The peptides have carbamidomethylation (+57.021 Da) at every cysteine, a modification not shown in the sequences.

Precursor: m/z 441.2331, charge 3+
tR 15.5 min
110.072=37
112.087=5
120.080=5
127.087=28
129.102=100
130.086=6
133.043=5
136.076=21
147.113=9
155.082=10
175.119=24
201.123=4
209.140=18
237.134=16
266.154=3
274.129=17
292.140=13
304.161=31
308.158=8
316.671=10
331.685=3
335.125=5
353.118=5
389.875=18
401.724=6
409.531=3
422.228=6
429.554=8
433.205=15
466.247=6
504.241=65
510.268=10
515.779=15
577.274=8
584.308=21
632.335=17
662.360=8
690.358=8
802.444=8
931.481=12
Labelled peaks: 110.072 is immonium H | 112.087 is immonium R-17 | 127.087 is a2 | 155.082 is b2 | 175.119 is y1 | 209.140 is int. HV-28 | 237.134 is int. HV | 274.129 is b3-18 | 292.140 is b3 | 304.161 is y2 | 308.158 is y5-17^2 | 316.671 is y5^2 | 389.875 is y10^3 | 401.724 is y7^2 | 422.228 is y11^3 | 433.205 is y3 | 466.247 is y8^2 | 504.241 is y4 | 515.779 is y9^2 | 577.274 is b6 | 584.308 is y10^2 | 632.335 is y5 | 662.360 is a7 | 690.358 is b7 | 802.444 is y7 | 931.481 is y8
Top hit: GPHVEGLKAEER, probability 99%
Mass error: -0.9 ppm; Explained intensity: 70%; Cleavages seen: 11 of 11; Protein: Mesothelin (MSLN, Q13421); Location: 552-563; Order not shown by the fragments: none

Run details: The origin of the sample is Homo sapiens. The peptide ions were fragmented by HCD.